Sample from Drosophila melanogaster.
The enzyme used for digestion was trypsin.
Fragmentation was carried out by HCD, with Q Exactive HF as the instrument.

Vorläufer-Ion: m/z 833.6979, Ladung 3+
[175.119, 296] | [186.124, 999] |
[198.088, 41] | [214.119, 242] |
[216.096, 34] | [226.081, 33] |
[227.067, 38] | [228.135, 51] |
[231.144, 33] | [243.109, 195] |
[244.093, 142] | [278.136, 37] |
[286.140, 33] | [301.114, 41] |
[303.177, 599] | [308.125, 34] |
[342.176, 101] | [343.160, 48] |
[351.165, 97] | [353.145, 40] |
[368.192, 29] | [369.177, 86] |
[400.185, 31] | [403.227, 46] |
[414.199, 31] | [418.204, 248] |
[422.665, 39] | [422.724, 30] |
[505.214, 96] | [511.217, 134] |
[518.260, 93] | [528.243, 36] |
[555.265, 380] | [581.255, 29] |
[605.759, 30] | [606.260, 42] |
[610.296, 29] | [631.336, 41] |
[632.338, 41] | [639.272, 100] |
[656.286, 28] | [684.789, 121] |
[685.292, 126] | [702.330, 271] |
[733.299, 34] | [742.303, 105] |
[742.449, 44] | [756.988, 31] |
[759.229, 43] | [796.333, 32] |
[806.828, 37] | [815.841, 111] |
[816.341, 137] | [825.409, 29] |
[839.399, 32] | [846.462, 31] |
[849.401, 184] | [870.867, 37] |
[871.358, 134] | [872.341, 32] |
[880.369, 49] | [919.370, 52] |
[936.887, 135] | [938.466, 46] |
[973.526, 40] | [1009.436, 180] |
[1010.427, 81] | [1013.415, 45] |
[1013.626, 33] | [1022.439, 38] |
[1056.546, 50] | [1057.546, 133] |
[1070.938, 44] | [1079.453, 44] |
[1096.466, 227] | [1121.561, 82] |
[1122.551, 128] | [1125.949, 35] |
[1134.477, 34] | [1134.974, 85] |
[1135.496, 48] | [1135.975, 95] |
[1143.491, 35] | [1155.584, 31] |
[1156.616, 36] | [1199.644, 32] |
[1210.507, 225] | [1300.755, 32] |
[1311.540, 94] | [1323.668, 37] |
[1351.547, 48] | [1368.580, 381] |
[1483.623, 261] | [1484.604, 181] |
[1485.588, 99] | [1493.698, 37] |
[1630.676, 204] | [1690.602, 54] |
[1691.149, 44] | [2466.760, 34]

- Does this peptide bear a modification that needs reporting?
  Yes. Reportable: carbamidomethylation on C15.

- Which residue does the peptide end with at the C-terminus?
  Arginine, symbol R.

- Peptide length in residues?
  The peptide is 22 residues long.

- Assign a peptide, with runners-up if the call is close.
  NVQDGLNQFDGTNSC(cam)FFHDGAR [99%]

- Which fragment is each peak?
  175.119 y1
186.124 a2
198.088 internal-TN-H2O
214.119 b2
216.096 internal-TN
228.135 internal-VQ
243.109 internal-NQ
244.093 internal-QD
278.136 y5 2+
286.140 internal-DGL
301.114 internal-QDG
303.177 y3
342.176 b3
343.160 y6-NH3 2+
400.185 internal-VQDG
414.199 internal-QDGL
418.204 y4
505.214 y8 2+
555.265 y5
605.759 y10 2+
606.260 y10 2+ isotope
656.286 y11 2+
684.789 y12 2+
685.292 y12 2+ isotope
702.330 y6
733.299 y13-H2O 2+
742.303 y13 2+
806.828 y14-H2O 2+
815.841 y14 2+
816.341 y14 2+ isotope
849.401 y7
870.867 y15-H2O 2+
871.358 y15-NH3 2+
936.887 y16 2+
1009.436 y8
1013.415 y18-NH3 2+
1070.938 y19-NH3 2+
1079.453 y19 2+
1096.466 y9
1134.477 y20-H2O 2+
1134.974 y20-NH3 2+
1143.491 y20 2+
1210.507 y10
1311.540 y11
1351.547 y12-NH3
1368.580 y12
1483.623 y13
1630.676 y14

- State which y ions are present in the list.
  y1, y3, y4, y5, y6, y7, y8, y9, y10, y11, y12, y13, y14, y16, y19 and y20.

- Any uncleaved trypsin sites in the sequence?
  It has none.

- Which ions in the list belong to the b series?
  b2 and b3.